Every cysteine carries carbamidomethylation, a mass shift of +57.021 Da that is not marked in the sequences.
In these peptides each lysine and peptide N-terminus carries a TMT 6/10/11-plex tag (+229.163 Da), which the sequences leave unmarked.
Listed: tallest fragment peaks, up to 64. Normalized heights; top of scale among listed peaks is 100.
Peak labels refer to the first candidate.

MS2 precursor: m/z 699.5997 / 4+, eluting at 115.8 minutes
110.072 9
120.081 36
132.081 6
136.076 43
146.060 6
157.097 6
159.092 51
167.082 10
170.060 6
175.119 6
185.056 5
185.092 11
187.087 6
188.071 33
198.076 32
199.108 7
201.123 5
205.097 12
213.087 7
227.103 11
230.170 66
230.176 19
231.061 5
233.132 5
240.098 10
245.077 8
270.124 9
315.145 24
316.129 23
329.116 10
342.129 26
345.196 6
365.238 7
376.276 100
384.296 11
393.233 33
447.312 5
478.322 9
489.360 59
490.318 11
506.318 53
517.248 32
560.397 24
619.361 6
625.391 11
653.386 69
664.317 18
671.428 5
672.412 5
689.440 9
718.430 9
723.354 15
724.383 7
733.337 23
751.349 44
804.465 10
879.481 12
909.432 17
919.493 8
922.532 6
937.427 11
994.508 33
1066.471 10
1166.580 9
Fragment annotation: y1 376.276, y2 489.360, y3 560.397, y4 689.440, y5 804.465, y6 919.493, b1 393.233, b2 506.318, b3 653.386, b5 879.481, b6 994.508, y4-H2O 671.428, y4-NH3 672.412, a1 365.238, a2 478.322, a3 625.391, int. PS-CO 157.097, int. PS-H2O 167.082, int. PS 185.092, int. PE-CO 199.108, int. DP 213.087, int. PE 227.103, int. DD 231.061, int. ED 245.077, int. PED 342.129, immonium F 120.081, immonium Y 136.076, intact tag 230.170
Match: YLFPEDPSYSSTM[Oxidation]IDDEALK (confidence 0.99)
Mods: oxidation on M13; Molecular formula: C120[13C]8H193N23[15N]2O42S; Theoretical neutral mass: 2794.3665 Da; Error: +1.2 ppm; Bonds covered: 11 of 19; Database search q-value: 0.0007; Species: Homo sapiens

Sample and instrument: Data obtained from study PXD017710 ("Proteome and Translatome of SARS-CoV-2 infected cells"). The sample was prepared from Homo sapiens. The sample: run type: fraction series; material: cells; fraction: 3. Peptides were produced with trypsin as the protease. The mass spectrometer used was Q Exactive HF, with HCD as the fragmentation method.